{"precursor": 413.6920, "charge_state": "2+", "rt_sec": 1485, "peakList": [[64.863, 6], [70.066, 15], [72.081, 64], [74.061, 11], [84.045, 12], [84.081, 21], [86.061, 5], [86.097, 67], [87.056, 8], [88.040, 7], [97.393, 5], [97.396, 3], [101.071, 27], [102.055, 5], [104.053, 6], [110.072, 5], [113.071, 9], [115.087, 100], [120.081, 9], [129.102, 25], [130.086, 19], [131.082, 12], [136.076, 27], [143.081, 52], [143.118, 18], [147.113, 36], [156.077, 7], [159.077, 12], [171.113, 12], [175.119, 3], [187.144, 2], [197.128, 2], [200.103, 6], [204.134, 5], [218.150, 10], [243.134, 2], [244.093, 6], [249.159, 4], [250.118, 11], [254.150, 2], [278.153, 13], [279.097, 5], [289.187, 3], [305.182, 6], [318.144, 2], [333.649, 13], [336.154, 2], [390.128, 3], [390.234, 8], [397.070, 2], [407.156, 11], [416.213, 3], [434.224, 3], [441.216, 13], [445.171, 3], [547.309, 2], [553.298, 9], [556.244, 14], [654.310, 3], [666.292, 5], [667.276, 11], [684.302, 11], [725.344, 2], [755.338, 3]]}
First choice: AAQDYMK
Estimated probability: 99%
Alternative assignments: none close
Mods: none
Bond coverage: 6 of 6
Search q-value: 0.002
Source protein: malate synthase (PLOB_00011250, A0ABN8NE46)
Protein positions: 224-230
Observed mass: 825.369 Da
Fragment assignments:
84.05 → Imm-Q-NH3
84.08 → Imm-K-NH3
88.04 → Imm-D
101.07 → Imm-Q
104.05 → Imm-M
115.09 → a2
129.10 → y1-H2O
130.09 → y1-NH3
136.08 → Imm-Y
143.08 → b2
147.11 → y1
278.15 → y2
333.65 → y5-H2O++
407.16 → internal QDY
441.22 → y3
556.24 → y4
666.29 → y5-H2O
667.28 → y5-NH3
684.30 → y5
755.34 → y6

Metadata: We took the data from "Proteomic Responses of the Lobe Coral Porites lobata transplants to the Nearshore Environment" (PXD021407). Biological source: Porites lobata. The sample: material: coral fragment; extract: host S9 post-mitochondrial protein fraction, tryptic digest. Protease used: trypsin. Run on Q Exactive, fragmented with HCD.